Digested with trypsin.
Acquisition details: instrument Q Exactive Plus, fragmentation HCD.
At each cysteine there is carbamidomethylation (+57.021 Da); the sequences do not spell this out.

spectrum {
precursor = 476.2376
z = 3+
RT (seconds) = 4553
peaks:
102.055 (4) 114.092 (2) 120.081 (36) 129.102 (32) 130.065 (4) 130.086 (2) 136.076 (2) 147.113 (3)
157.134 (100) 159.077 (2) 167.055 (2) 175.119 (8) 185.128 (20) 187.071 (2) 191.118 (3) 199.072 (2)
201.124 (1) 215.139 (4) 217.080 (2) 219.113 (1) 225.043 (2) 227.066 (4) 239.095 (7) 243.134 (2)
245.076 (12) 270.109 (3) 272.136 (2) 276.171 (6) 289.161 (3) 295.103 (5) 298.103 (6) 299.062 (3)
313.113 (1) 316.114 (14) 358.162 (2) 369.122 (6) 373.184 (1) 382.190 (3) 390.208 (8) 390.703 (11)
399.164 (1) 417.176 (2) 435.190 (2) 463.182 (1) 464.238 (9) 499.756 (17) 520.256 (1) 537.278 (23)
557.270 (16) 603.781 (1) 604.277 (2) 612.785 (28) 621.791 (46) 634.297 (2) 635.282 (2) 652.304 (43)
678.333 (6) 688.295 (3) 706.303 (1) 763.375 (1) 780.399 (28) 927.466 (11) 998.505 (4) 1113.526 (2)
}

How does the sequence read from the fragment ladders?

A neutral mass of 1425.691 Da follows from the precursor at m/z 476.2376 with charge 3+.

y ions in order from the C-terminus, measured from water plus a proton (19.018):
y1 175.119: +156.101 = R
y2 289.161: +114.042 = N
y3 390.208: +101.047 = T
y4 537.278: +147.070 = F
y5 652.304: +115.026 = D
y6 780.399: +128.095 = K
y7 927.466: +147.067 = F
y8 998.505: +71.039 = A
y9 1113.526: +115.021 = D
From the last y ion to the intact peptide (MH+): 313.17 = a gap, not read here

Combined: [313.17]DAFKDFTNR. These steps give only the mass of each gap.

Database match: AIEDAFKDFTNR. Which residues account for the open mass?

AIE weighs 313.164, for the gap of 313.17.
Calculated mass 1425.689 Da; observed 1425.691 Da.

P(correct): 99%
Peaks accounted for: {"102.055": "imm(E)", "120.081": "imm(F)", "157.134": "a2", "159.077": "internal DA-CO", "175.119": "y1", "185.128": "b2", "187.071": "internal DA", "191.118": "internal AF-CO", "215.139": "internal IE-CO", "217.080": "internal ED-CO", "219.113": "internal AF", "227.066": "internal ED-H2O", "243.134": "internal IE", "245.076": "internal ED", "272.136": "y2-NH3", "276.171": "internal FK", "289.161": "y2", "298.103": "internal EDA-H2O", "316.114": "internal EDA", "358.162": "internal IED", "373.184": "y3-NH3", "382.190": "y6-NH3^2+", "390.208": "y3", "390.703": "y6^2+", "463.182": "internal EDAF", "464.238": "y7^2+", "499.756": "y8^2+", "520.256": "y4-NH3", "537.278": "y4", "557.270": "y9^2+", "612.785": "y10-H2O^2+", "621.791": "y10^2+", "634.297": "y5-H2O", "635.282": "y5-NH3", "652.304": "y5", "678.333": "y11^2+", "763.375": "y6-NH3", "780.399": "y6", "927.466": "y7", "998.505": "y8", "1113.526": "y9"}